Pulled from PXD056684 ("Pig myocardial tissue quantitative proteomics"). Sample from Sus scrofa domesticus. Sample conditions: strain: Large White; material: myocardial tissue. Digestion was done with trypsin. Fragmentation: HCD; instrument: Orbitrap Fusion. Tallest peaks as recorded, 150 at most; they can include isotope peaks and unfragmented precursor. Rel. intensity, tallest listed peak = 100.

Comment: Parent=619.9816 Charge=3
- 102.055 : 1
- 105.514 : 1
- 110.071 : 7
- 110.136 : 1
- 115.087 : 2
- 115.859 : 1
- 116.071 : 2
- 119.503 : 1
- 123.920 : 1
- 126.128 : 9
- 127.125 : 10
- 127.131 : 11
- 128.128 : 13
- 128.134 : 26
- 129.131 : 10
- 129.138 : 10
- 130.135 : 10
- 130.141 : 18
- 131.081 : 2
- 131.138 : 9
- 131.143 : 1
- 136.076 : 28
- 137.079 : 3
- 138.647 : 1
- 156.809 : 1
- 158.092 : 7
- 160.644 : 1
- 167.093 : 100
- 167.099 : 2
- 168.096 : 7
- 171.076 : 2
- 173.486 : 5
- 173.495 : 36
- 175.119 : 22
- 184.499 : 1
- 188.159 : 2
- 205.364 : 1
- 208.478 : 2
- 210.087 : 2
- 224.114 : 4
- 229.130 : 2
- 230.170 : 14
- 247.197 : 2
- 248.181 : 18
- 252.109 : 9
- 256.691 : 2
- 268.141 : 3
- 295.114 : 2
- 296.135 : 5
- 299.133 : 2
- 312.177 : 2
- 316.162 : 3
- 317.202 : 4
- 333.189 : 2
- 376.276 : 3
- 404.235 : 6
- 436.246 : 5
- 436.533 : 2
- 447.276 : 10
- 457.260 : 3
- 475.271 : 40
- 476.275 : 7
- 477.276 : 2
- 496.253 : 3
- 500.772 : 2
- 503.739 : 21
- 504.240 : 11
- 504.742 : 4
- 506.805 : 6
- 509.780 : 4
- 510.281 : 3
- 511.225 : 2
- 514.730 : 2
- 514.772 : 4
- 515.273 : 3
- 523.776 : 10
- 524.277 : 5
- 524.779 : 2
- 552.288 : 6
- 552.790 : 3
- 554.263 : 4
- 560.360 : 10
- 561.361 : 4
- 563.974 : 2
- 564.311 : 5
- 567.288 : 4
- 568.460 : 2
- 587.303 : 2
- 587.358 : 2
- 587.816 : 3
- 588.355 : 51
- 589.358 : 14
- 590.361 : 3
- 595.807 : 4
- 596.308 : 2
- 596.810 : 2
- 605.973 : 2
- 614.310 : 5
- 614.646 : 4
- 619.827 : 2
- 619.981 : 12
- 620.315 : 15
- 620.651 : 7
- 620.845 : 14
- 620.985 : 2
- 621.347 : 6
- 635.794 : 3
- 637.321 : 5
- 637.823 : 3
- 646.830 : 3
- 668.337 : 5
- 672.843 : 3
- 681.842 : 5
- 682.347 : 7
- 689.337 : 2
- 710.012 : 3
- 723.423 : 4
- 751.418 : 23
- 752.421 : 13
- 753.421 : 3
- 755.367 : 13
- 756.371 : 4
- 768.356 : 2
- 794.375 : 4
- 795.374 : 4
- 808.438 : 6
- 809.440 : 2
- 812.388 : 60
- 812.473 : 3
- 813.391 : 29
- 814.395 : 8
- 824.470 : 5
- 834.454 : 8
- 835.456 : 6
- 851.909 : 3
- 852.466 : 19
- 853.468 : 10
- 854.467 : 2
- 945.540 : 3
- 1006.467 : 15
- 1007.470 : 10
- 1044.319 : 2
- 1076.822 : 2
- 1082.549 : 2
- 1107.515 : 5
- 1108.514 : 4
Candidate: [+229.1629]-SSAIYTH[+57.0215]GSTAYSAR
ID confidence: good, 90%
Competing matches: none
Modified residues: a TMT 6/10/11-plex tag on the N-terminus and carbamidomethylation on H7; Monoisotopic mass: 1856.9220 Da; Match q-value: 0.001; Precursor neutral mass: 1856.923 Da; Order not fixed by the main ion series: S13-A14
Peak identities: 110.071 immonium H, 126.128 reporter ion, 127.125 reporter ion, 127.131 reporter ion, 128.128 reporter ion, 128.134 reporter ion, 129.131 reporter ion, 129.138 reporter ion, 130.135 reporter ion, 130.141 reporter ion, 131.138 reporter ion, 131.143 reporter ion, 136.076 immonium Y, 137.079 immonium Y M+1, 158.092 y1-NH3, 167.099 y3++, 175.119 y1, 224.114 H[+57.0215]G-CO internal, 229.130 y2-NH3, 230.170 whole tag, 252.109 H[+57.0215]G internal, 268.141 TH[+57.0215]-CO internal, 296.135 TH[+57.0215] internal, 316.162 y3-NH3, 317.202 b1, 333.189 y3, 404.235 b2, 447.276 a3, 457.260 b3-H2O, 475.271 b3, 476.275 b3 M+1, 477.276 b3 M+2, 496.253 y4, 503.739 y9++, 504.240 y9++ M+1, 504.742 y9++ M+2, 514.772 b7-H2O++, 515.273 b7-H2O++ M+1, 523.776 b7++, 524.277 b7++ M+1, 524.779 b7++ M+2, 552.288 b8++, 552.790 b8++ M+1, 554.263 y10++, 560.360 a4, 561.361 a4 M+1, 567.288 y5, 588.355 b4, 589.358 b4 M+1, 590.361 b4 M+2, 595.807 b9++, 596.308 b9++ M+1, 596.810 b9++ M+2, 614.310 p-NH3+++, 614.646 p-NH3+++ M+1, 619.981 p+++, 620.315 p+++ M+1, 620.651 p+++ M+2, 620.985 p+++ M+3, 635.794 y11++, 637.321 b10-H2O++, 637.823 b10-H2O++ M+1, 668.337 y6, 672.843 b11-H2O++, 681.842 b11++, 682.347 b11++ M+1, 723.423 a5, 751.418 b5, 752.421 b5 M+1, 753.421 b5 M+2, 755.367 y7, 756.371 y7 M+1, 794.375 y8-H2O, 812.388 y8, 813.391 y8 M+1, 814.395 y8 M+2, 824.470 a6, 834.454 b6-H2O, 835.456 b6-H2O M+1, 852.466 b6, 853.468 b6 M+1, 854.467 b6 M+2, 1006.467 y9, 1007.470 y9 M+1, 1107.515 y10, 1108.514 y10 M+1